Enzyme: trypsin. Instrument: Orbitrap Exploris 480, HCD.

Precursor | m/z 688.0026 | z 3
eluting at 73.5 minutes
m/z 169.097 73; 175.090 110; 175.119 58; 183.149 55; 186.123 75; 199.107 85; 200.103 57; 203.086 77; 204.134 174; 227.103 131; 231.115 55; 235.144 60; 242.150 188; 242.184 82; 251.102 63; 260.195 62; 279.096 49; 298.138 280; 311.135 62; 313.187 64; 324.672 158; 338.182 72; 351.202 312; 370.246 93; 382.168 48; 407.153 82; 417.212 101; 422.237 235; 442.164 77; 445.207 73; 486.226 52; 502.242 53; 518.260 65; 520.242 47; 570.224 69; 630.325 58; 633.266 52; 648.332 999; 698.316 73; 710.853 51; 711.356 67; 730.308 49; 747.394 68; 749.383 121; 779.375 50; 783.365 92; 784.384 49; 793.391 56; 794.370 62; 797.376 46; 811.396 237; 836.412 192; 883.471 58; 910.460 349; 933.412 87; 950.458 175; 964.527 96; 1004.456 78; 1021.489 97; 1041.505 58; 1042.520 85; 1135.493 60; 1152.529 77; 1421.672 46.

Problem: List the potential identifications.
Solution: LKQYDYVMANSTPEAFGK
Certainty: 99%
Alternative assignments: n/a

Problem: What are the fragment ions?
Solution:
- b5, 648.332
- b7, 910.460
- y3, 351.202
- int PEA, 298.138
- b6, 811.396
- y4, 422.237
- y8, 836.412
- y9, 950.458
- y2, 204.134
- b5(2+), 324.672
- int PE, 227.103
- y7, 749.383
- int MA-CO, 175.090
- y10, 1021.489
- b3, 370.246
- int TP, 199.107
- int QYD, 407.153
- b2, 242.184
- y10-NH3, 1004.456
- y11, 1152.529
- int MA, 203.086
- y2-H2O, 186.123
- int PEAF, 445.207
- int YD-CO, 251.102
- b6-NH3, 794.370
- y11-NH3, 1135.493
- b5-H2O, 630.325
- b8, 1041.505
- b6-H2O, 793.391
- int VM, 231.115
- y10-H2O(2+), 502.242
- int YD, 279.096

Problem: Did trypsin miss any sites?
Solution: The chain stayed uncut after K2, which makes 1.